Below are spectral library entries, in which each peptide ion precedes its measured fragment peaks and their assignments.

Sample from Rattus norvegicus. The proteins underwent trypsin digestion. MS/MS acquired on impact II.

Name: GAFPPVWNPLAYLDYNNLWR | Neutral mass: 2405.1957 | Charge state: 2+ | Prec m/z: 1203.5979
ProductMz|I(rel)|annotation
195.109|88|
212.141|128|
266.186|103|
276.134|230|b3
294.179|709|int(PPV)
342.177|85|int(NNL)
345.191|90|a4
373.187|159|b4
383.205|81|int(PVW)
442.248|91|
452.260|170|
470.239|81|b5
480.259|312|int(PPVW)
497.246|167|int(PVWN)
541.310|123|a6
549.281|116|
566.304|120|
569.299|165|b6
577.273|177|
594.301|690|int(PPVWN)
608.311|88|
702.358|117|y5
722.362|82|
727.391|119|a7
755.387|288|b7
852.394|85|b8-NH3
865.429|573|y6
869.423|164|b8
875.473|80|
980.455|212|y7
1093.532|103|y8
1256.603|292|y9
1327.642|92|y10
1328.628|152|
1537.774|999|y12
1651.813|363|y13
1739.854|91|
1837.900|207|y14
2034.027|134|y16
2131.072|685|y17
$$$$
Chance of being right: 99%

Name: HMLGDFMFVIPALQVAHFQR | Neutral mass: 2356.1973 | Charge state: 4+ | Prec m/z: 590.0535
ProductMz|I(rel)|annotation
183.115|89|
185.165|85|
247.149|92|
269.108|266|b2
282.186|87|
303.176|127|y2
364.186|131|b3-H2O
382.191|143|b3
410.237|269|int(PALQ)
434.721|116|y7-NH3++
450.248|156|y3
451.232|125|
499.781|171|y8++
509.304|221|int(PALQV)
554.234|335|b5
580.342|82|int(PALQVA)
587.298|142|y4
640.365|127|y11++
658.344|450|y5
659.358|204|y17+++
667.299|145|
673.314|164|a6
701.304|856|b6
718.405|75|
757.402|289|y6
805.345|159|
831.357|86|
832.343|734|b7
885.463|702|y7
886.480|102|
979.413|657|b8
998.539|225|y8
999.557|189|
1069.585|175|y9
1078.487|97|b9
1078.496|515|
1078.518|91|
1166.645|999|y10
1174.579|96|
1755.820|99|
$$$$
Chance of being right: 99%